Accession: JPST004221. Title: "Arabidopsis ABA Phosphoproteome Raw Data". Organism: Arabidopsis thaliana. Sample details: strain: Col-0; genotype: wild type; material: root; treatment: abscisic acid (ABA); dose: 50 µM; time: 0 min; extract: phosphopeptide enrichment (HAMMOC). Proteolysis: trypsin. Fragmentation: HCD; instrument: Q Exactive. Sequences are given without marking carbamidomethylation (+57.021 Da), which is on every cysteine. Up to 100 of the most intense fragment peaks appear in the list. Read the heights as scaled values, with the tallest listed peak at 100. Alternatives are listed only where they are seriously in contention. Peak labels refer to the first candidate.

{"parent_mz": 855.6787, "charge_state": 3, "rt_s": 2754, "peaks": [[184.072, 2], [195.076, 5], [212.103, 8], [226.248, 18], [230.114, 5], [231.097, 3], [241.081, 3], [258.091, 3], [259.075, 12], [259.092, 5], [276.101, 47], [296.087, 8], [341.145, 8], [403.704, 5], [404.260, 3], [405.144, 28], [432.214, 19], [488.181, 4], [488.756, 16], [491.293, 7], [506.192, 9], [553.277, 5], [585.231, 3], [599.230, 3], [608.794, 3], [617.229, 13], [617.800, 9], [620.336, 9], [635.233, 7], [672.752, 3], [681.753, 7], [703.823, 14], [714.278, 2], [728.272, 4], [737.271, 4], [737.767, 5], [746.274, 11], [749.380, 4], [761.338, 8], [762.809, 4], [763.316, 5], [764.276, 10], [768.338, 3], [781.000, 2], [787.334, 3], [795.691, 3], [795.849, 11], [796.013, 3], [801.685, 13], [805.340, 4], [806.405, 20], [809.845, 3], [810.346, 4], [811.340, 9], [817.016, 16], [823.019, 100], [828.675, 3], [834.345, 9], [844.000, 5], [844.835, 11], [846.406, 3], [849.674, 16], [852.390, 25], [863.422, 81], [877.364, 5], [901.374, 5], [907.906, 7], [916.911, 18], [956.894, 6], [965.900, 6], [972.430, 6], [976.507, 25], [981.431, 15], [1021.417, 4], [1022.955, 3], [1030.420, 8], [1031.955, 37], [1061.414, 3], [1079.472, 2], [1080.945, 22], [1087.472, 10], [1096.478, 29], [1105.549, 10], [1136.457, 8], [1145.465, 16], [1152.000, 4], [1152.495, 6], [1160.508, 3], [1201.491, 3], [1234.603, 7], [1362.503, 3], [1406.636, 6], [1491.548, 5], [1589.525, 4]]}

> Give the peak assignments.
y3 +TKR: 404.26
y4 +S: 491.29
y5 +E: 620.34
y6 +E: 749.38
y7 +G: 806.41
y7(2+): 403.70
y8 +G: 863.42
y8(2+): 432.21
y9 +I: 976.51
y9(2+): 488.76
y10 +E: 1105.55
y10(2+): 553.28
y11(2+) +E: 617.80
y13 +GD: 1406.64
y13(2+): 703.82
y14(2+) +D: 761.34
y15(2+) +S[+79.9663]: 844.84
y16(2+) +L: 901.37
y17(2+) +E: 965.90
y18(2+) +E: 1030.42
y19(2+) +T: 1080.95
y20(2+) +E: 1145.47
b2 +M[+15.9949]Q: 276.10
b3 +E: 405.14
b4 +T: 506.19
b5 +E: 635.23
b6 +E: 764.28
b7 +L: 877.36
b13: 1589.53
y11-18(2+): 608.79
y15-98(2+): 795.85
y16-98(2+): 852.39
y17-98(2+): 916.91
y17-18(2+): 956.89
y18-98(2+): 981.43
y18-18(2+): 1021.42
y19-98(2+): 1031.96
y20-98(2+): 1096.48
y20-18(2+): 1136.46
y21-98(2+): 1160.51
b2-64: 212.10
b2-18: 258.09
b2-17: 259.08
b3-64: 341.15
b4-18: 488.18
b5-18: 617.23
b9-98: 1061.41
b12-98: 1362.50
b13-98: 1491.55
precursor-98(3+): 823.02
precursor-64(3+): 834.35
precursor-18(3+): 849.67
internal ET: 231.10
internal EE-18: 241.08
internal EE: 259.09

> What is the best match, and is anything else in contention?
M[+15.9949]QETEELS[+79.9663]DGDEEIGGEESTKR 0.99

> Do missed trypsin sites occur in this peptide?
The number of missed sites is 1: after K21.

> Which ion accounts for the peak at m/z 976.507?
m/z 976.507: y9, the last 9 residues (IGGEESTKR), charge 1+.